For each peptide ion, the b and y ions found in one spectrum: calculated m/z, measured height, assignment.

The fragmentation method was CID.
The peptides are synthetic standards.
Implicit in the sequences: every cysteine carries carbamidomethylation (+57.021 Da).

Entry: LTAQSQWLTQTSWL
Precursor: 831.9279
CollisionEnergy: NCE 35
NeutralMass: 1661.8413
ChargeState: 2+
mz: [286.1761, 318.1812, 405.2133, 414.2347, 501.2667, 506.2609, 629.3253, 634.3195, 735.3672, 815.4046, 848.4512, 928.4887, 1029.5364, 1034.5305, 1157.5950, 1162.5891, 1249.6212, 1258.6426, 1345.6747, 1377.6797, 1448.7168, 1531.7540, 1549.7645]
height: [1, 18, 8, 8, 5, 22, 41, 30, 100, 38, 28, 87, 28, 51, 34, 6, 12, 26, 34, 3, 1, 1, 1]
ion: ["b3", "y2", "y3", "b4", "b5", "y4", "b6", "y5", "y6", "b7", "y7", "b8", "b9", "y8", "b10", "y9", "y10", "b11", "b12", "y11", "y12", "b13", "y13"]

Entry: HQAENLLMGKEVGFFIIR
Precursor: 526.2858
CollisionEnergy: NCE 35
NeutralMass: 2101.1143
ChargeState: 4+
mz: [169.0846, 175.1190, 201.1472, 266.1248, 274.6814, 288.2030, 290.6273, 337.1619, 347.1694, 348.2156, 370.2220, 374.8623, 376.7263, 389.2291, 401.2871, 403.7114, 426.2605, 432.9093, 466.2045, 469.2317, 470.6040, 490.7818, 508.2986, 546.3130, 548.3555, 554.8293, 580.2474, 583.3400, 589.3271, 605.6468, 613.0062, 626.3112, 643.3415, 648.8603, 655.6924, 675.8453, 693.3315, 695.4239, 704.3561, 705.4023, 752.4454, 777.8903, 806.4155, 851.4245, 851.5138, 883.4871, 907.9666, 919.0057, 937.4560, 964.5085, 980.5564, 994.4775, 1108.6514, 1122.5724]
height: [3, 4, 9, 3, 26, 22, 2, 3, 26, 18, 1, 3, 6, 4, 51, 38, 10, 23, 3, 31, 37, 13, 58, 5, 46, 3, 28, 55, 5, 20, 2, 19, 12, 100, 2, 23, 58, 20, 85, 49, 11, 65, 17, 20, 20, 1, 2, 1, 4, 1, 1, 1, 1, 1]
ion: ["b3^2", "y1", "y3^2", "b2", "y4^2", "y2", "b5^2", "b3", "b6^2", "y5^2", "y9^3", "b10^3", "y6^2", "y10^3", "y3", "b7^2", "y7^2", "y11^3", "b4", "b8^2", "y12^3", "y8^2", "y13^3", "y14^3", "y4", "y9^2", "b5", "y10^2", "y15^3", "b16^3", "y16^3", "b11^2", "b17^3", "y11^2", "y17^3", "b12^2", "b6", "y5", "b13^2", "y12^2", "y6", "b14^2", "b7", "b15^2", "y7", "y15^2", "b16^2", "y16^2", "b8", "b17^2", "y8", "b9", "y9", "b10"]

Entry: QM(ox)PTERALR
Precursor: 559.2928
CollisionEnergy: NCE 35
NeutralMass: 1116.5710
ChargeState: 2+
mz: [175.1190, 258.1743, 276.1013, 288.2030, 359.2401, 373.1540, 373.2194, 380.1763, 421.7458, 472.2369, 474.2017, 495.2635, 515.3412, 603.2443, 644.3839, 745.4315, 759.3454, 830.3825, 842.4843, 943.4666, 989.5197]
height: [36, 21, 12, 6, 46, 8, 8, 6, 59, 41, 16, 34, 100, 23, 11, 7, 8, 9, 32, 53, 10]
ion: ["y1", "y4^2", "b2", "y2", "y3", "b3", "y6^2", "b6^2", "y7^2", "b8^2", "b4", "y8^2", "y4", "b5", "y5", "y6", "b6", "b7", "y7", "b8", "y8"]

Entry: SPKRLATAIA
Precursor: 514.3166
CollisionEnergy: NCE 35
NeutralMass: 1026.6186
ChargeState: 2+
mz: [185.0921, 203.1390, 274.1761, 291.6897, 313.1870, 327.2083, 358.2267, 375.2238, 377.7321, 413.2507, 422.2742, 469.2881, 469.7927, 559.3450, 582.3722, 653.4093, 715.4461, 754.4570, 825.4941, 843.5411, 938.5782, 940.5938]
height: [2, 2, 1, 1, 1, 1, 1, 2, 6, 19, 7, 1, 100, 1, 2, 6, 2, 4, 8, 1, 1, 1]
ion: ["b2", "y2", "y3", "b5^2", "b3", "b6^2", "y7^2", "y4", "b7^2", "b8^2", "y8^2", "b4", "b9^2", "y6", "b5", "b6", "y7", "b7", "b8", "y8", "b9", "y9"]

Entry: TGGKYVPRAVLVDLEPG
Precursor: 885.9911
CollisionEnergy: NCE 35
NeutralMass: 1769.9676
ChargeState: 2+
mz: [302.1347, 344.1928, 415.2187, 430.2429, 507.2562, 515.2957, 530.2457, 571.8376, 583.3324, 606.3246, 621.3719, 629.3141, 678.8853, 703.3774, 714.3983, 735.4274, 742.3981, 778.4457, 799.9487, 806.9565, 835.4672, 841.4666, 848.4750, 859.4785, 912.5037, 930.5156, 1029.5840, 1068.6047, 1142.6681, 1165.6576, 1241.7365, 1264.7260, 1356.7634, 1427.7893, 1469.8475, 1555.8843, 1598.8900]
height: [1, 1, 1, 1, 1, 1, 1, 1, 1, 4, 4, 1, 9, 1, 1, 6, 1, 1, 100, 1, 1, 1, 5, 1, 1, 1, 2, 1, 2, 5, 6, 1, 4, 1, 2, 1, 8]
ion: ["y3", "b4", "y4", "b8^2", "b5", "b10^2", "y5", "b11^2", "y11^2", "b6", "b12^2", "y6", "b13^2", "b7", "y13^2", "b14^2", "y7", "y14^2", "b15^2", "y15^2", "y16^2", "y8", "b16^2", "b8", "y9", "b9", "b10", "y10", "b11", "y11", "b12", "y12", "b13", "y13", "b14", "y14", "b15"]

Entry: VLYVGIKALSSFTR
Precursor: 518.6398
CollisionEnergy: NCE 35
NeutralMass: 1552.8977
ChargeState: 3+
mz: [175.1190, 213.1598, 255.6372, 276.1666, 299.1532, 376.2231, 387.2496, 391.2138, 423.2350, 455.2613, 475.2915, 479.3102, 510.2671, 511.8033, 532.3130, 540.3140, 566.3422, 589.8482, 597.2991, 645.3970, 671.3799, 690.4003, 710.3832, 727.9219, 773.4920, 781.4203, 844.5291, 909.5153, 957.6132, 1044.6451, 1131.6772, 1178.6892]
height: [2, 12, 1, 1, 1, 7, 2, 1, 11, 4, 7, 5, 7, 2, 1, 22, 1, 20, 8, 3, 100, 1, 1, 5, 1, 1, 2, 1, 1, 1, 1, 1]
ion: ["y1", "b2", "y4^2", "y2", "y5^2", "b3", "b7^2", "y7^2", "y3", "y8^2", "b4", "b9^2", "y4", "y9^2", "b5", "y10^2", "b11^2", "y11^2", "y5", "b6", "y12^2", "b13^2", "y6", "y13^2", "b7", "y7", "b8", "y8", "b9", "b10", "b11", "y11"]

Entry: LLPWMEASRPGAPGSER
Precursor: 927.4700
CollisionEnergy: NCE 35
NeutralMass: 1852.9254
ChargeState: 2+
mz: [304.1616, 324.2282, 385.6932, 391.1936, 448.2150, 463.7438, 507.2598, 510.3075, 542.7783, 542.7841, 545.2678, 591.3104, 607.2996, 616.3049, 641.3480, 655.3397, 672.8199, 673.3264, 732.3768, 770.3792, 770.3906, 775.8928, 814.3859, 840.4141, 841.4277, 870.9279, 1013.5123, 1084.5494, 1084.5608, 1213.5920, 1238.6350, 1309.6721, 1344.6324, 1406.7250, 1463.7463, 1530.7118, 1550.7784, 1627.7645, 1679.8210]
height: [1, 1, 2, 3, 1, 2, 4, 2, 23, 23, 30, 1, 2, 7, 2, 2, 2, 7, 1, 100, 100, 7, 89, 3, 16, 6, 2, 54, 54, 3, 5, 17, 1, 1, 2, 1, 2, 2, 23]
ion: ["y2", "b3", "y8^2", "y3", "y4", "y9^2", "y10^2", "b4", "y11^2", "b9^2", "y5", "b10^2", "y12^2", "y6", "b5", "b12^2", "y13^2", "y7", "b14^2", "y8", "b6", "b15^2", "y15^2", "b16^2", "b7", "y16^2", "y10", "y11", "b9", "y12", "b11", "b12", "y13", "b13", "b14", "y14", "b15", "y15", "b16"]

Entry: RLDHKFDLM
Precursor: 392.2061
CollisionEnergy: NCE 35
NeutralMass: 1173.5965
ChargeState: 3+
mz: [150.0583, 193.1133, 261.6428, 263.1424, 270.1924, 325.6903, 327.1700, 378.1693, 385.2194, 399.2245, 453.2129, 456.7379, 509.7549, 513.2800, 522.2783, 525.2377, 650.3733, 653.3327, 790.3916, 797.4417, 905.4186, 912.4686]
height: [15, 1, 5, 7, 1, 7, 3, 3, 9, 1, 1, 16, 1, 100, 11, 1, 1, 3, 1, 1, 1, 1]
ion: ["y1", "b3^2", "b4^2", "y2", "b2", "b5^2", "y5^2", "y3", "b3", "b6^2", "y7^2", "b7^2", "y8^2", "b8^2", "b4", "y4", "b5", "y5", "y6", "b6", "y7", "b7"]

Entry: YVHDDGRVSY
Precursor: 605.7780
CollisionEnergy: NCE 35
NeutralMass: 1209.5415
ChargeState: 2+
mz: [182.0812, 263.1390, 269.1132, 291.1557, 368.1816, 400.1979, 422.1908, 471.7250, 474.7121, 515.2249, 515.2410, 524.2463, 524.2827, 581.3042, 630.2518, 687.2733, 696.3311, 811.3581, 843.3744, 942.4428, 948.4170, 1029.4749, 1047.4854]
height: [1, 1, 2, 1, 1, 8, 2, 3, 100, 12, 12, 9, 9, 7, 4, 1, 8, 17, 1, 1, 10, 1, 1]
ion: ["y1", "b2", "y2", "y5^2", "y3", "b3", "b7^2", "b8^2", "y8^2", "b4", "b9^2", "y9^2", "y4", "y5", "b5", "b6", "y6", "y7", "b7", "b8", "y8", "b9", "y9"]

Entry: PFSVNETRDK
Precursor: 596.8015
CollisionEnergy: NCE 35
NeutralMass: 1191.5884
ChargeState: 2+
mz: [245.1284, 262.1397, 332.1605, 381.6907, 418.2408, 431.2249, 431.2289, 466.2352, 474.7409, 519.2885, 523.7487, 545.2719, 548.2751, 648.3311, 674.3144, 762.3741, 775.3621, 861.4424, 931.4632, 948.4745, 1046.4901, 1095.5430]
height: [27, 6, 20, 5, 6, 8, 8, 17, 54, 36, 49, 8, 48, 17, 11, 73, 3, 26, 30, 100, 25, 12]
ion: ["b2", "y2", "b3", "y6^2", "y3", "y7^2", "b4", "b8^2", "y8^2", "y4", "b9^2", "b5", "y9^2", "y5", "b6", "y6", "b7", "y7", "b8", "y8", "b9", "y9"]